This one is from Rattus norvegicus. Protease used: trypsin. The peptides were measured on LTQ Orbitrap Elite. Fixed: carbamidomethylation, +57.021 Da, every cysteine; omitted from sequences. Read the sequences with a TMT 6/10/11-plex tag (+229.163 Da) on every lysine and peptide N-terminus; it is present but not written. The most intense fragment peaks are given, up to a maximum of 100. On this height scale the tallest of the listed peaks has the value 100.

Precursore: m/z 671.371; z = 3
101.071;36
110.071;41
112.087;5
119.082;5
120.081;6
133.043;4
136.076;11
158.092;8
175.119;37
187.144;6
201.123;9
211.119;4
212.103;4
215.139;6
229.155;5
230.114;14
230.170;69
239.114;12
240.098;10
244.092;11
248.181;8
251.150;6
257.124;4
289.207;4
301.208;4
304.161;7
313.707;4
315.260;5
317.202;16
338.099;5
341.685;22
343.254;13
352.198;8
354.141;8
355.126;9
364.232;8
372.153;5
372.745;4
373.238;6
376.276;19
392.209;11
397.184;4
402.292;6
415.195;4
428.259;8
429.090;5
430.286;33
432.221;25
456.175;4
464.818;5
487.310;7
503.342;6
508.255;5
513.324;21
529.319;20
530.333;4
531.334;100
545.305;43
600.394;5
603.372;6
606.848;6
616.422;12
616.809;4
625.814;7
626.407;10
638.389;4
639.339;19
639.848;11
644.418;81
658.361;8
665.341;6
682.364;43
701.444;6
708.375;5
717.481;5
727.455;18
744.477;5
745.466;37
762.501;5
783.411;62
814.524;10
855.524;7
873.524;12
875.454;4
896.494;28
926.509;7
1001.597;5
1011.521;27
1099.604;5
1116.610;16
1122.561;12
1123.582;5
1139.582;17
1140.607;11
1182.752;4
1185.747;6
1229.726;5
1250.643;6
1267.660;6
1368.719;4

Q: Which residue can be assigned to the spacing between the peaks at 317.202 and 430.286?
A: A residue mass of 113.084, that of leucine or isoleucine (L/I), matches the observed gap of 113.084.

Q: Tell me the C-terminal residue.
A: It is arginine (R).

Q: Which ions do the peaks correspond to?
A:
y1+: 175.119
y2+: 304.161
y3+: 432.221
y4+: 545.305
y5+: 682.364
y5++: 341.685
y6+: 783.411
y6++: 392.209
y7+: 896.494
y8+: 1011.521
y9+: 1139.582
b1+: 317.202
b2+: 430.286
b3+: 531.334
b4+: 644.418
b5+: 745.466
b6+: 873.524
b8+: 1116.610
y1-NH3+: 158.092
y3-NH3+: 415.195
y5-NH3+: 665.341
y9-NH3+: 1122.561
y10-NH3++: 625.814
b3-H2O+: 513.324
b4-H2O+: 626.407
b5-H2O+: 727.455
a1+: 289.207
a2+: 402.292
a3+: 503.342
a4+: 616.422
int. LT-CO: 187.144
int. TH-CO: 211.119
int. TQ-H2O: 212.103
int. LT: 215.139
int. TQ: 230.114
int. TH: 239.114
int. QD: 244.092
int. HL: 251.150
int. QQ: 257.124
int. ITH: 352.198
int. QQD: 372.153
int. HLQE: 508.255
Imm-Q: 101.071
Imm-H: 110.071
Imm-R-NH3: 112.087
whole tag: 230.170

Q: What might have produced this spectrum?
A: SLTLTQQDITHLQER (99%)

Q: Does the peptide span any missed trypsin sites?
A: Missed cleavages: none.

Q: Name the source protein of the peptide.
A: SRSF protein kinase 1 (Srpk1, A0A9K3Y6Q8), residues 434 to 448.